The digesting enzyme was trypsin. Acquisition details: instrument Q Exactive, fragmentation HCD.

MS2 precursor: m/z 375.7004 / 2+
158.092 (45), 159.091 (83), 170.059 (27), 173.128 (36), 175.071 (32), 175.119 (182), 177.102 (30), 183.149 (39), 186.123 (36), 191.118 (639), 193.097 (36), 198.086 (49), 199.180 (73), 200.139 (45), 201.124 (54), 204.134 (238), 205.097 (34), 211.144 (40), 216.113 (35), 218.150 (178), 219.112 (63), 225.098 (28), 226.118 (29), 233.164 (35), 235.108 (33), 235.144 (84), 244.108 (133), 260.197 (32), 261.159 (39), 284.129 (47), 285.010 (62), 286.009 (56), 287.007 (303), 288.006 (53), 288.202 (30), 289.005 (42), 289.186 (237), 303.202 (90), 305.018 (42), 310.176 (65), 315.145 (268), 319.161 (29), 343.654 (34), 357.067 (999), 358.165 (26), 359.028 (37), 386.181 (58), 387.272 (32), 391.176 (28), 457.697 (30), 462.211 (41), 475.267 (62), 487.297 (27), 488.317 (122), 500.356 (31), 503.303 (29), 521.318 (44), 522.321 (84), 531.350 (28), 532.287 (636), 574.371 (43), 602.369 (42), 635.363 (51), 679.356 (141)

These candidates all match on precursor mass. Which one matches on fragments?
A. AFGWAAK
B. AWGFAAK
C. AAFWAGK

AFGWAAK, choice A.

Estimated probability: 99%
Fragment matches: 191.118 [a(2)], 532.287 [y(5)], 315.145 [internal GWA], 289.186 [y(3)], 218.150 [y(2)], 679.356 [y(6)], 159.091 [immonium W], 219.112 [b(2)], 475.267 [y(4)], 386.181 [internal GWAA], 201.124 [y(2)-NH3], 200.139 [y(2)-H2O], 462.211 [b(4)], 391.176 [internal FGW]